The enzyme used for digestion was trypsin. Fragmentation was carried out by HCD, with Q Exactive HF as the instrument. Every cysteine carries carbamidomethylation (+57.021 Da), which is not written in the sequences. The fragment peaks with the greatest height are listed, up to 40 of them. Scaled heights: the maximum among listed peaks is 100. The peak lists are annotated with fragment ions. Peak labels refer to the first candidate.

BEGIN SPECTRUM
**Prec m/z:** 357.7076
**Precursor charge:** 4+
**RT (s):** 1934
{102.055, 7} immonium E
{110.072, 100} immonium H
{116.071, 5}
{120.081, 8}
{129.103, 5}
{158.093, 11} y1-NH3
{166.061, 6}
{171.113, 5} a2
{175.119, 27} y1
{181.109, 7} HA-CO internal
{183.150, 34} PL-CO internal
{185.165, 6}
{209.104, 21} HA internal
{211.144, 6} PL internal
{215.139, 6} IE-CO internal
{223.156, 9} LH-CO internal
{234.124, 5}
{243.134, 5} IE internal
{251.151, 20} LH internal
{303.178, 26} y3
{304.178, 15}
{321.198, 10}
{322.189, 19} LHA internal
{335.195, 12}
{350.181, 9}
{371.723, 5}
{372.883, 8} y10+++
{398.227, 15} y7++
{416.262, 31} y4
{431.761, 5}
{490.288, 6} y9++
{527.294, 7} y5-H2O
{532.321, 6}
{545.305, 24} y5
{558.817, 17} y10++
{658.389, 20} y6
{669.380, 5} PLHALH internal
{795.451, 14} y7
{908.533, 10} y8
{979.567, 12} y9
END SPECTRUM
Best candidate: TPLHALHIELGAR (firm, 99%)
Modified residues: none | Formula: C64H106N20O17 | Monoisotopic mass: 1426.8045 Da | Matched intensity: 83% | Bond coverage: 9 of 12 | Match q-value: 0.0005 | Neutral mass: 1426.801 Da | Order not fixed by the main ion series: T1-L3, G11-A12